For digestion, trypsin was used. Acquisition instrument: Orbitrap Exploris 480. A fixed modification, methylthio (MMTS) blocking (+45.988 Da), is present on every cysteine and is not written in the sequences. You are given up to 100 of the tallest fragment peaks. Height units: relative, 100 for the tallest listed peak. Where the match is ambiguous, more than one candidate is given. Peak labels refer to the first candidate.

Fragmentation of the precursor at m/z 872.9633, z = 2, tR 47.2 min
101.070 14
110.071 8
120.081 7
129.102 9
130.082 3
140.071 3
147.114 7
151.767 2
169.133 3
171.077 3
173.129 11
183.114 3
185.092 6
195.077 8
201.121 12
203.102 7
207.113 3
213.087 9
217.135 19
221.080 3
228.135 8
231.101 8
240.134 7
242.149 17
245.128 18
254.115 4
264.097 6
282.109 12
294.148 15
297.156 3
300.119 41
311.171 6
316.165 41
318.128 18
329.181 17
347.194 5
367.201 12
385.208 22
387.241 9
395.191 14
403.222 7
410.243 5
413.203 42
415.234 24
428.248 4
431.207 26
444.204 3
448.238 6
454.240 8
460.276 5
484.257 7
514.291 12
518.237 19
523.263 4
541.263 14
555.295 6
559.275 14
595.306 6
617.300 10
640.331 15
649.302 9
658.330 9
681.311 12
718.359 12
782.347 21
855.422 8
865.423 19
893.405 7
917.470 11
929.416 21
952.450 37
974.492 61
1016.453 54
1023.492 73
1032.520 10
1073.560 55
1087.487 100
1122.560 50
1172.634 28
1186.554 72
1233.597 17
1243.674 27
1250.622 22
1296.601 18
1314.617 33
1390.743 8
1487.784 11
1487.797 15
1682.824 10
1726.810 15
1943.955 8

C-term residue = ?
The residue is lysine (K).

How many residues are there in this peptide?
Number of residues: 17.

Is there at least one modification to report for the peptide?
No, none to report.

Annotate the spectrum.
147.114: y1 +K
347.194: y3 +EA
460.276: y4 +I
917.470: y8
974.492: y9 +G
1073.560: y10 +V
1172.634: y11 +V
1243.674: y12 +A
1390.743: y13 +F
1487.784: y14 +P
129.102: y1-H2O
201.121: y2-NH3
329.181: y3-H2O
240.134: b3-H2O
484.257: b5-H2O
555.295: b6-H2O
101.070: Imm-Q
120.081: Imm-F

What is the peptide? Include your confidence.
- ASVPFAVVGSNQQIEAK (firm, 99%)
Probably mixed in: ETSLQVASFTYSHM(+15.99)K, 2+, precursor 872.91. Ions: y2 294.148, b3 318.128, y3 431.207, y4 518.237, b5 559.275, y6 782.347, y7 929.416, y8 1016.453, y9 1087.487, y10 1186.554, b12 1314.617